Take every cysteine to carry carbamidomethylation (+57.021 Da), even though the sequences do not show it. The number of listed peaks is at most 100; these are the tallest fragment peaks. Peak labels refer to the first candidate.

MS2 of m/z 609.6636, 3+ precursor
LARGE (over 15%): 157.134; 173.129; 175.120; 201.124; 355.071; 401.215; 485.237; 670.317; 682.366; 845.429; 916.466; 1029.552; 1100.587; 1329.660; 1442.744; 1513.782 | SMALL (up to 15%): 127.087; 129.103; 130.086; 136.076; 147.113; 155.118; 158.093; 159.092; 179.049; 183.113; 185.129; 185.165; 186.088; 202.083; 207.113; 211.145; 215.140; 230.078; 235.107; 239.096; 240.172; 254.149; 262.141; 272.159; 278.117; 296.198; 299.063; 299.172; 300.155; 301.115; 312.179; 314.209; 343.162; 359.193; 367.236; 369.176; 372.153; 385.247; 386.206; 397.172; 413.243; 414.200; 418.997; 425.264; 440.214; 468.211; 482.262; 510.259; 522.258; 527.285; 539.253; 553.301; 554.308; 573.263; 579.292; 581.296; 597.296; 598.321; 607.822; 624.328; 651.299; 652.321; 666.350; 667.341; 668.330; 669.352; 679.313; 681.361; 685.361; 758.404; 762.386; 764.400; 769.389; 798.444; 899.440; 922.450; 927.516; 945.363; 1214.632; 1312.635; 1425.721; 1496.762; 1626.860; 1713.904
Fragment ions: 175.120 y1, 312.179 y2, 425.264 y3, 554.308 y4, 682.366 y5, 845.429 y6, 916.466 y7, 1029.552 y8, 1100.587 y9, 1214.632 y10, 607.822 y10++, 1329.660 y11, 1442.744 y12, 1513.782 y13, 1626.860 y14, 1713.904 y15, 201.124 b2, 314.209 b3, 385.247 b4, 798.444 b8, 158.093 y1-NH3, 899.440 y7-NH3, 1312.635 y11-NH3, 1425.721 y12-NH3, 1496.762 y13-NH3, 183.113 b2-H2O, 296.198 b3-H2O, 367.236 b4-H2O, 173.129 a2, 157.134 int. IA-CO, 185.129 int. IA, 186.088 int. NA, 202.083 int. DN-CO, 207.113 int. AY-CO, 230.078 int. DN, 235.107 int. AY, 254.149 int. SIA-H2O, 272.159 int. SIA, 299.172 int. NAL, 300.155 int. ALD, 301.115 int. DNA, 343.162 int. LDN, 413.243 int. IALD, 414.200 int. ALDN, 136.076 Imm-Y
ID: ISIALDNALAYQEIHR (prob. 0.99)
PTMs: none
Formula: C81H131N23O25
Explained intensity: 70%
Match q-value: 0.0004

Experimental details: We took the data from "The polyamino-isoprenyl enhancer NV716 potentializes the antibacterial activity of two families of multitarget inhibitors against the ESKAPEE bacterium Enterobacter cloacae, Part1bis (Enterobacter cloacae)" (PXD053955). The sample was obtained from Enterobacter cloacae. Recorded for this sample: strain: ATCC 23355; material: cell lysate; extract: streptavidin enrichment of click-labelled proteins. Proteins were digested with trypsin. Measured on Q Exactive Plus. Charge deconvolution was applied to those fragments whose charge was readable.